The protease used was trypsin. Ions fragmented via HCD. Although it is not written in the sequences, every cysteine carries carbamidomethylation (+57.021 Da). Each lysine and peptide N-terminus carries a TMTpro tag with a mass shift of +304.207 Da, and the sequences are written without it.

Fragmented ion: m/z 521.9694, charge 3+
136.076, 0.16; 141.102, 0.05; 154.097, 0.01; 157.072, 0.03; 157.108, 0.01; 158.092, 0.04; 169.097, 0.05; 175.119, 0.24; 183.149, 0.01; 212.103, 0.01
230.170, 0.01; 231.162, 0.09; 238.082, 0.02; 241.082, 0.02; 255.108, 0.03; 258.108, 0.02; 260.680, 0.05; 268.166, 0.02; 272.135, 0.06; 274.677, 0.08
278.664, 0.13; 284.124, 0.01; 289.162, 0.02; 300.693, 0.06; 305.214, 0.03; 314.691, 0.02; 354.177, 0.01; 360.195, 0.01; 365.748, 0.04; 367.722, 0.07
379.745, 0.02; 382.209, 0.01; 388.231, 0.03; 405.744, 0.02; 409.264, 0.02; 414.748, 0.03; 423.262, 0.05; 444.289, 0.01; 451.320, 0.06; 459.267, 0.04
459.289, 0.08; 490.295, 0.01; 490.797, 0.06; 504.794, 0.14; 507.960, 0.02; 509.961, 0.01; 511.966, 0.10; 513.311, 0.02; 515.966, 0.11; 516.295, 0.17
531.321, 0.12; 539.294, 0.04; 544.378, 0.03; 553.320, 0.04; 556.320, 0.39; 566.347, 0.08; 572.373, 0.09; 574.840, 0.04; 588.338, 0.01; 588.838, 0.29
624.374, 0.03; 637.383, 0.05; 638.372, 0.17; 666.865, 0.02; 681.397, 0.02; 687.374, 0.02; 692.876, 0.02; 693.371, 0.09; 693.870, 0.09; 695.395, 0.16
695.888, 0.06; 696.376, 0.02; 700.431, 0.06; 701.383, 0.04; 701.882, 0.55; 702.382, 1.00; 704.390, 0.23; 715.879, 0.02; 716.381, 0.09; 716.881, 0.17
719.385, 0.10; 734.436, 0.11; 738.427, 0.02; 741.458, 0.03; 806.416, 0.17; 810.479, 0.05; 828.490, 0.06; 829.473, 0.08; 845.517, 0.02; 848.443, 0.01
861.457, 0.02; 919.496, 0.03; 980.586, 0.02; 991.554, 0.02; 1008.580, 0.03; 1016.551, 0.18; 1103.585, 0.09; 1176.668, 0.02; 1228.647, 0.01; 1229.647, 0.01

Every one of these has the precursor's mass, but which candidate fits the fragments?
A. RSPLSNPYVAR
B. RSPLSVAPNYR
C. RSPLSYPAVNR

Choice C (RSPLSYPAVNR). Tally of matched b and y ions: 13 for A, 13 for B and 24 for C.

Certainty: 0.99
Assigned peaks:
136.076,immonium Y
141.102,internal PA-CO
157.108,y1-H2O
158.092,y1-NH3
169.097,internal PA
175.119,y1
231.162,b1(2+)
268.166,internal PAV
272.135,y2-NH3
274.677,b2(2+)
278.664,y5(2+)
289.162,y2
305.214,cleaved tag
314.691,b3-NH3(2+)
360.195,y6(2+)
379.745,b4(2+)
382.209,internal PAVN
388.231,y3
414.748,b5-NH3(2+)
423.262,b5(2+)
459.267,y4
504.794,b6(2+)
515.966,precursor-H2O(3+)
516.295,precursor-NH3(3+)
531.321,b2-NH3
539.294,y5-NH3
553.320,b7(2+)
556.320,y5
588.838,b8(2+)
638.372,b9(2+)
695.395,b10(2+)
719.385,y6
741.458,b4-NH3
806.416,y7
828.490,b5-NH3
845.517,b5
919.496,y8
980.586,a6
991.554,b6-NH3
1008.580,b6
1016.551,y9
1103.585,y10
1176.668,b8